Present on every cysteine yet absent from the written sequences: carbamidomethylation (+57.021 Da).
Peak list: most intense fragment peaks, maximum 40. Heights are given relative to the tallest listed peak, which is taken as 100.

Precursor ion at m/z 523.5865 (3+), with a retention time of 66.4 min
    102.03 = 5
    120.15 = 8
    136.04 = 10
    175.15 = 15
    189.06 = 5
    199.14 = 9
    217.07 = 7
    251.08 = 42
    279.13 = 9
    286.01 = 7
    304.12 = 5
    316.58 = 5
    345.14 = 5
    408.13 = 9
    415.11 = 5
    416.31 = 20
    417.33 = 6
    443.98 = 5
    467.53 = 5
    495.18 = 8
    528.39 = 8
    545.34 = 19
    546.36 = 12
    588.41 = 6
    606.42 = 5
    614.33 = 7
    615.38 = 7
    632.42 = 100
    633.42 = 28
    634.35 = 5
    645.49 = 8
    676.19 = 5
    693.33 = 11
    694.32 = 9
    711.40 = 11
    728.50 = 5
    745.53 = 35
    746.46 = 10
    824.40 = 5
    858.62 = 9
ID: DYESSELLSEQLR (prob. 99%)
Mods: none; Calculated mass: 1567.7366 Da; Error: +0.7 ppm; Backbone bonds with an ion: 9 of 12; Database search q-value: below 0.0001; Measured neutral mass: 1567.738 Da; Order taken from the database: D1-Y2, S5-E6, Q11-L12
Assigned peaks:
    102.03 = 5 unassigned
    120.15 = 8 unassigned
    136.04 = 10 imm(Y)
    175.15 = 15 y1
    189.06 = 5 unassigned
    199.14 = 9 unassigned
    217.07 = 7 unassigned
    251.08 = 42 a2
    279.13 = 9 b2
    286.01 = 7 unassigned
    304.12 = 5 unassigned
    316.58 = 5 unassigned
    345.14 = 5 unassigned
    408.13 = 9 b3
    415.11 = 5 unassigned
    416.31 = 20 y3
    417.33 = 6 y3 iso1
    443.98 = 5 unassigned
    467.53 = 5 unassigned
    495.18 = 8 b4
    528.39 = 8 y4-NH3
    545.34 = 19 y4
    546.36 = 12 unassigned
    588.41 = 6 unassigned
    606.42 = 5 unassigned
    614.33 = 7 y5-H2O
    615.38 = 7 y5-NH3
    632.42 = 100 y5
    633.42 = 28 y5 iso1
    634.35 = 5 unassigned
    645.49 = 8 unassigned
    676.19 = 5 unassigned
    693.33 = 11 b6-H2O
    694.32 = 9 unassigned
    711.40 = 11 b6
    728.50 = 5 unassigned
    745.53 = 35 y6
    746.46 = 10 y6 iso1
    824.40 = 5 b7
    858.62 = 9 y7

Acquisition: In terms of species, the sample is from Toxoplasma gondii. The proteins underwent trypsin digestion. Acquisition instrument: Orbitrap Eclipse. Fragments were measured at unit resolution, so match them within 0.5 m/z.